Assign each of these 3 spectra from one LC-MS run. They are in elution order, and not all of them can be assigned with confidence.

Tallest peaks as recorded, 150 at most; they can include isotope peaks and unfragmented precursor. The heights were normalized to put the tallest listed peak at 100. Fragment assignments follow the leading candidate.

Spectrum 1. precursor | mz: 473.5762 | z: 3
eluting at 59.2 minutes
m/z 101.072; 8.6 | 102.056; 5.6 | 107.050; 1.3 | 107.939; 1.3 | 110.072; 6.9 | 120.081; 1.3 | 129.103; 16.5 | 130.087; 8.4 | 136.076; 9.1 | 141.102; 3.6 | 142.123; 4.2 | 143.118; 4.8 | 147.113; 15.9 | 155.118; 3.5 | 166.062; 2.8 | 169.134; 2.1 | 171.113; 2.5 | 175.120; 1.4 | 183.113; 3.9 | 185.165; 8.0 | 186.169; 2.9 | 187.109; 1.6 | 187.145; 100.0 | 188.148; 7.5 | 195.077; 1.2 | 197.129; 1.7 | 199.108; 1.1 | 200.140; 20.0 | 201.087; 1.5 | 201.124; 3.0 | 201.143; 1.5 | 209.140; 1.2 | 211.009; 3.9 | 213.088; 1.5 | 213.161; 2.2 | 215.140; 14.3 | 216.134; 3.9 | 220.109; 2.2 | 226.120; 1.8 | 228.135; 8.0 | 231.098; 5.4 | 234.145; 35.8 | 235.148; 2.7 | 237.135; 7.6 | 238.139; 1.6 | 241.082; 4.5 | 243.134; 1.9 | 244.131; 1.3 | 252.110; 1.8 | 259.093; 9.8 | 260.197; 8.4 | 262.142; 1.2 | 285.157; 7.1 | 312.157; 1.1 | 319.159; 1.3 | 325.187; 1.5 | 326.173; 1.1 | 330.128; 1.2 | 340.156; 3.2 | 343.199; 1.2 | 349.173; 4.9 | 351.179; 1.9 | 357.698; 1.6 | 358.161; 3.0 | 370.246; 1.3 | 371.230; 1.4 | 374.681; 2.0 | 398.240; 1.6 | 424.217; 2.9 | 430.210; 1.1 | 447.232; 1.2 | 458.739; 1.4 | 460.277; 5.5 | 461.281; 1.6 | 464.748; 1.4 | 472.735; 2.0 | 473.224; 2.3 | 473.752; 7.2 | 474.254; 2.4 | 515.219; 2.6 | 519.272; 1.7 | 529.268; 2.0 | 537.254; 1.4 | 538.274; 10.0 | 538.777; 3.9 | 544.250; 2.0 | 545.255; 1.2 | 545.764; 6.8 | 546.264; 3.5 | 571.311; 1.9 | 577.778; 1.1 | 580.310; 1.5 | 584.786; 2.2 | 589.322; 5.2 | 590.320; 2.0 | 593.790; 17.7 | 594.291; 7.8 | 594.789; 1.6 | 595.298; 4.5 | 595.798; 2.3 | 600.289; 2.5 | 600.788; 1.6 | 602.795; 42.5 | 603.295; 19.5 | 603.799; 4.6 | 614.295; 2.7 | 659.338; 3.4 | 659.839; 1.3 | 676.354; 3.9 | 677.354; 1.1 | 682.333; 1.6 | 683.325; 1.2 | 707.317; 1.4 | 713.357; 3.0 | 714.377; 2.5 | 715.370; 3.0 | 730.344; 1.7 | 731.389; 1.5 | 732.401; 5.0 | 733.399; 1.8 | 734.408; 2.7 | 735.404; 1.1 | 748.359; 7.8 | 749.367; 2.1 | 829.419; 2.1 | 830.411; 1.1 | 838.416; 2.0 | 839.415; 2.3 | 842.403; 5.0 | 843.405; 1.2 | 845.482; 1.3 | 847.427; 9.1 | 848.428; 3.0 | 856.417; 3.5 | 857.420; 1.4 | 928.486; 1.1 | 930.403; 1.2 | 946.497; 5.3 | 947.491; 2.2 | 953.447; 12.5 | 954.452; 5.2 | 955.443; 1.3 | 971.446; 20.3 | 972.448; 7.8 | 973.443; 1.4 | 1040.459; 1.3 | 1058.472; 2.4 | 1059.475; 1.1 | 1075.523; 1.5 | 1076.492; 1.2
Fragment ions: y1 +K = 147.11, y2 +S = 234.15, y3 +D = 349.17, y7 = 748.36, y7^2 = 374.68, y8 +V = 847.43, y8^2 = 424.22, y9 +V = 946.50, y10^2 +E = 538.27, y11^2 +E = 602.80, y12^2 +I = 659.34, b2 +TI = 215.14, y1-H2O = 129.10, y1-NH3 = 130.09, y2-H2O = 216.13, y7-H2O = 730.34, y8-H2O = 829.42, y9-H2O = 928.49, y9-H2O^2 = 464.75, y10-H2O^2 = 529.27, y11-H2O^2 = 593.79, b2-H2O = 197.13, b3-H2O = 326.17, a2 = 187.15, int(EE-CO) = 231.10, int(EE-H2O) = 241.08, int(IE) = 243.13, int(EE) = 259.09, int(EEV) = 358.16, Imm-E = 102.06, a2+i = 188.15, y2+i = 235.15, y10^2+i = 538.78, y11-H2O^2+i = 594.29, y11-H2O^2+2i = 594.79, y11^2+i = 603.30, y11^2+2i = 603.80, y12^2+i = 659.84, y7+i = 749.37, y8+i = 848.43
Match: TIEEVVGRAN[Deamidated]DSK
Assignment confidence: probable, 95%
Precursor mass error: +1.3 ppm
Explained intensity: 53%
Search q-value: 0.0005
Taxon: Mus musculus
Neutral mass: 1417.707 Da

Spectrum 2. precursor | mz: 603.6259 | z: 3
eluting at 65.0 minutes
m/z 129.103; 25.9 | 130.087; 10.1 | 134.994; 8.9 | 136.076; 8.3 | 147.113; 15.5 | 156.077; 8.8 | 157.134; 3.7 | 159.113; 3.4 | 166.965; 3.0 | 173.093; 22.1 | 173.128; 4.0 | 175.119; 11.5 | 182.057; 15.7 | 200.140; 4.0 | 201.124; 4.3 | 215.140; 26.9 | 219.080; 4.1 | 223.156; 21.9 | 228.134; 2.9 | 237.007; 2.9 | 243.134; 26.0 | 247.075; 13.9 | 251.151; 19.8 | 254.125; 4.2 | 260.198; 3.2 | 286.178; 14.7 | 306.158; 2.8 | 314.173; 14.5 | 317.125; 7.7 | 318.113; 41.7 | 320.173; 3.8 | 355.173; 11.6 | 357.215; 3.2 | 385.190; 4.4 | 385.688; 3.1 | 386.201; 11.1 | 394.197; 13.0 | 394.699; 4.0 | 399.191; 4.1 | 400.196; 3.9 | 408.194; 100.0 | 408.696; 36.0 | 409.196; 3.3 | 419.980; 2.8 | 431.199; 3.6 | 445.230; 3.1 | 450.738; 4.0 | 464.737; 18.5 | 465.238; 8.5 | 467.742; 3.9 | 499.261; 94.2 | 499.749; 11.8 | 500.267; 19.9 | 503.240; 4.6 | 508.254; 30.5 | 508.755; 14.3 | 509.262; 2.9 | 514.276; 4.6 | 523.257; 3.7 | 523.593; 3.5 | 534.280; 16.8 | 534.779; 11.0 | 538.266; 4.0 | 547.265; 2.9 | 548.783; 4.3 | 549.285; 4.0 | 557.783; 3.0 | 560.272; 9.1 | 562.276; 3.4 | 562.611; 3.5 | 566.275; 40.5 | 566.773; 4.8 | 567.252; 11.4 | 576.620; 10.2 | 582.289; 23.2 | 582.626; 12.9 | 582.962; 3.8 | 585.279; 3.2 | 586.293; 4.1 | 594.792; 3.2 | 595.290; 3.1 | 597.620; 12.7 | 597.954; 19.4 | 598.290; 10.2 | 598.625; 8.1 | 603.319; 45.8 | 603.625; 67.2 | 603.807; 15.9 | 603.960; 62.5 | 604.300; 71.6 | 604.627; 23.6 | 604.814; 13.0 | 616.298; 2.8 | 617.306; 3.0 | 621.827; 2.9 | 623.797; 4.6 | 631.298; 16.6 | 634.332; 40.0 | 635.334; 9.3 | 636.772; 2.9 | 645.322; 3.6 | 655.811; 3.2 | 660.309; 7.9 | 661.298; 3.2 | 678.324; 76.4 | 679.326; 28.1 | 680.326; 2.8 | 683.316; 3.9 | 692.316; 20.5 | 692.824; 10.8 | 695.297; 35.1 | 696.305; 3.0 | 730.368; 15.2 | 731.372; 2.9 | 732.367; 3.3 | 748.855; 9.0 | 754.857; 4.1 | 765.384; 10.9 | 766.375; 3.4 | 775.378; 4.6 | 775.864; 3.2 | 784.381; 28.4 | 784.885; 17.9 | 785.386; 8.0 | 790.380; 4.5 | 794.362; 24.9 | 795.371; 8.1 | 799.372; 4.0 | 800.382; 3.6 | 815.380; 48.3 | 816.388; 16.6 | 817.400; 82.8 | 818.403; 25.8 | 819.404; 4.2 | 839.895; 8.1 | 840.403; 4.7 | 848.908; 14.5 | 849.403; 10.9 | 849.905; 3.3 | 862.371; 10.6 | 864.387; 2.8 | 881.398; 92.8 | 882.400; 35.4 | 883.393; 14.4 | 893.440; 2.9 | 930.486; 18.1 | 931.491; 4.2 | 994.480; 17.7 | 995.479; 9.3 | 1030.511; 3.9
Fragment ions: no ion series assigned
Match: not identified
Neutral mass: 1807.856 Da

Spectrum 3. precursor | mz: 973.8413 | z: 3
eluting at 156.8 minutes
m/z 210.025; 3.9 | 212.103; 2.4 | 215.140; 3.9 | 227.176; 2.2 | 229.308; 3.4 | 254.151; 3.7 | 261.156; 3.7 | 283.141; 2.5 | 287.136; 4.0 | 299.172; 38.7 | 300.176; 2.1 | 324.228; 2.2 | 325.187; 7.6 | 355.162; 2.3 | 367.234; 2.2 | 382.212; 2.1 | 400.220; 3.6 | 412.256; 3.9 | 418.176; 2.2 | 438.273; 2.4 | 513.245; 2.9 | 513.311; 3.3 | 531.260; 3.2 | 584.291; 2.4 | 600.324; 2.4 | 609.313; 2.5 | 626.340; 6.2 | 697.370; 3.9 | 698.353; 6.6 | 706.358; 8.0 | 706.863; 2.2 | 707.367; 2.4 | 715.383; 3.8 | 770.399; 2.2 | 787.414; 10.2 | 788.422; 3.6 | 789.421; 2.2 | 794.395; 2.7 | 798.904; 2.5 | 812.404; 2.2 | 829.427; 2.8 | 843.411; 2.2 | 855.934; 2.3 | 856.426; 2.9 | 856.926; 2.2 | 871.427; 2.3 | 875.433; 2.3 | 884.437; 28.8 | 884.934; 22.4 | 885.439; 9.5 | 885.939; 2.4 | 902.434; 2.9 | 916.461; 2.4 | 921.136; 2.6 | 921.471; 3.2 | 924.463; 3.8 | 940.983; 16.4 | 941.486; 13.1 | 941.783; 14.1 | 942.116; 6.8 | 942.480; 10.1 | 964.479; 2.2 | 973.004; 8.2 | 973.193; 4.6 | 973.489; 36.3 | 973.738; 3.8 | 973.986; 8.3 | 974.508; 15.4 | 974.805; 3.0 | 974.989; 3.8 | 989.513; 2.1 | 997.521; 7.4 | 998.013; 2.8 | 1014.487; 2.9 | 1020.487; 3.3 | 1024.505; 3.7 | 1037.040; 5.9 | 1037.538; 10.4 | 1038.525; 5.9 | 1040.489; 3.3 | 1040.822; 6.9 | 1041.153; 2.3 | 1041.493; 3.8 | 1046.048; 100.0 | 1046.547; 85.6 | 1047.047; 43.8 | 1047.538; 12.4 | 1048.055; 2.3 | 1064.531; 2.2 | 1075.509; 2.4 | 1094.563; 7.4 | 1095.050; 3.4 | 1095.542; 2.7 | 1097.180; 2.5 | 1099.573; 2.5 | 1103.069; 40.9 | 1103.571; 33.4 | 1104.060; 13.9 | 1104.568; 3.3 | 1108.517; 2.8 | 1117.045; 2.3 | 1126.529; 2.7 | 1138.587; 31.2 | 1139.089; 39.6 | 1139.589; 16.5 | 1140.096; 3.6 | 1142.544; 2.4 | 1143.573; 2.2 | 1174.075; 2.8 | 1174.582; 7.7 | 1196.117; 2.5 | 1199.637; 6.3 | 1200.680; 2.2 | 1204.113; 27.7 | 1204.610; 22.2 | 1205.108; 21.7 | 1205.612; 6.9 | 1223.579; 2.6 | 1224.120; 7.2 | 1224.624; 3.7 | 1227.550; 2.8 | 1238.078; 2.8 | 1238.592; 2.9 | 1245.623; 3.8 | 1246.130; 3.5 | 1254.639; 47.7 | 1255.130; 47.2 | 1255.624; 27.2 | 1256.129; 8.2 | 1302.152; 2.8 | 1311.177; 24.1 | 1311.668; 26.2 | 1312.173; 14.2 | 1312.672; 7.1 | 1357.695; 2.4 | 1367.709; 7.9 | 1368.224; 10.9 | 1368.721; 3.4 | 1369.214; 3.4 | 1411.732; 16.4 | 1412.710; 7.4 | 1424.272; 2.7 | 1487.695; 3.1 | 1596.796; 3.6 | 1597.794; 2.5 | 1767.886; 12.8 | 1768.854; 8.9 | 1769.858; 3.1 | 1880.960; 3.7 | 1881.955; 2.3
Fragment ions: y2 +NK = 261.16, y11 = 1199.64, y11^2 = 600.32, y13 +PD = 1411.73, y13^2 = 706.36, y15^2 +GA = 770.40, y16 +G = 1596.80, y16^2 = 798.90, y17^2 +N = 855.93, y18 +G = 1767.89, y18^2 = 884.44, y19 +I = 1880.96, y19^2 = 940.98, y20^2 +I = 997.52, y21^2 +P = 1046.05, y22^2 +N = 1103.07, y23^2 +A = 1138.59, y24^2 +M = 1204.11, y25^2 +T = 1254.64, y26^2 +L = 1311.18, y27^2 +I = 1367.71, b3 +GQI = 299.17, b4 +L = 412.26, b5 +T = 513.31, b7 +MA = 715.38, b8 +N = 829.43, y10-NH3 = 1099.57, y18-H2O^2 = 875.43, y21-H2O^2 = 1037.04, y21-NH3^2 = 1037.54, y22-NH3^2 = 1094.56, y25-H2O^2 = 1245.62, y26-H2O^2 = 1302.15, b6-H2O = 626.34, b7-H2O = 697.37, b7-NH3 = 698.35, b8-NH3 = 812.40, int(NP) = 212.10, int(LT) = 215.14, int(IL) = 227.18, int(ANP) = 283.14, int(PII) = 324.23, int(NPI) = 325.19, int(TMAN) = 418.18, int(NPII) = 438.27, b3+i = 300.18, y13^2+i = 706.86, y13^2+2i = 707.37, y18^2+i = 884.93, y18^2+2i = 885.44, y18^2+3i = 885.94, y19^2+i = 941.49, y21^2+i = 1046.55, y21^2+2i = 1047.05, y22^2+i = 1103.57, y23^2+i = 1139.09, y23^2+2i = 1139.59, y23^2+3i = 1140.10, y24^2+i = 1204.61, y24^2+2i = 1205.11, y24^2+3i = 1205.61, y25-H2O^2+i = 1246.13, y25^2+i = 1255.13, y25^2+2i = 1255.62, y25^2+3i = 1256.13, y26^2+i = 1311.67, y26^2+2i = 1312.17, y26^2+3i = 1312.67, y16+i = 1597.79, y19+i = 1881.96
Match: GQILTMANPIIGNGGAPDT[Dehydrated]TARDELGLNK
Assignment confidence: unlikely, 30%
Close rivals: GQILTMANPIIGNGGAPDTTARD[Dehydrated]ELGLNK (unlikely, 30%); GQILTMANPIIGNGGAPDTT[Dehydrated]ARDELGLNK (unlikely, 10%); GQILTMANPIIGNGGAPDTTARDE[Dehydrated]LGLNK (unlikely, 10%); none of these (unlikely, 20%)
Taxon: Mus musculus
Neutral mass: 2918.502 Da

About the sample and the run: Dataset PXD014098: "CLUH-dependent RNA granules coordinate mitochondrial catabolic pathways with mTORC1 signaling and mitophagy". Sample from Mus musculus. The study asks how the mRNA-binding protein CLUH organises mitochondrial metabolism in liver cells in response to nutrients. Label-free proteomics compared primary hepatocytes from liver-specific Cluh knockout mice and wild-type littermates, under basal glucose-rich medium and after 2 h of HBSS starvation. The sample: material: primary hepatocytes; genotype: liver-specific Cluh knockout. Protease: trypsin. Fragmentation by HCD; spectra measured on Q Exactive.